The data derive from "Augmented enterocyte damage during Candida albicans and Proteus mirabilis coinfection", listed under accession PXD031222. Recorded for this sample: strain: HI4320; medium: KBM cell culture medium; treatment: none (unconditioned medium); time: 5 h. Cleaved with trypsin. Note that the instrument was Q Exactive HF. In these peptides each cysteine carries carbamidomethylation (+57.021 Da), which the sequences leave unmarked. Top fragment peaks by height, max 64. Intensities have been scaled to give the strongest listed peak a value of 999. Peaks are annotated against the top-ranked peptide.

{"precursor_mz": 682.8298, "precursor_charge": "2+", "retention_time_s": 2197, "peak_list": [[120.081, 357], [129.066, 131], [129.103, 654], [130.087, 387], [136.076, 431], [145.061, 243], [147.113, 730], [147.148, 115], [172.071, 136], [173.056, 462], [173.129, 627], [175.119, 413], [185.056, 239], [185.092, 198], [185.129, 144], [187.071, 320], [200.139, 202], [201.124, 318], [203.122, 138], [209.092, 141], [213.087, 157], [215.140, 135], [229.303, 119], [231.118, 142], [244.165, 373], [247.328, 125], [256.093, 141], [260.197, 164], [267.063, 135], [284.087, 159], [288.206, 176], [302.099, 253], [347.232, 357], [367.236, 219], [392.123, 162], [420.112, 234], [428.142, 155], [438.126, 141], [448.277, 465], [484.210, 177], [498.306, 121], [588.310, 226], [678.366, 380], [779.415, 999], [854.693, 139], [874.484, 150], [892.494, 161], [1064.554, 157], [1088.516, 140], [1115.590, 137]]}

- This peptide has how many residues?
  13 residues.

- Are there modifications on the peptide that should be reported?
  Modifications to report: none.

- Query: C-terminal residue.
  Lysine, i.e. K.

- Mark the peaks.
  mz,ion
147.113,y1
260.197,y2
347.232,y3
448.277,y4
678.366,y6
779.415,y7
892.494,y8
173.056,b2
302.099,b3
129.103,y1-18
130.087,y1-17
874.484,y8-18
284.087,b3-18
145.061,a2

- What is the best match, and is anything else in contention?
  DGEGNITTETSLK
Match confidence: 0.99

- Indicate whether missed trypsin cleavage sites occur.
  No, none.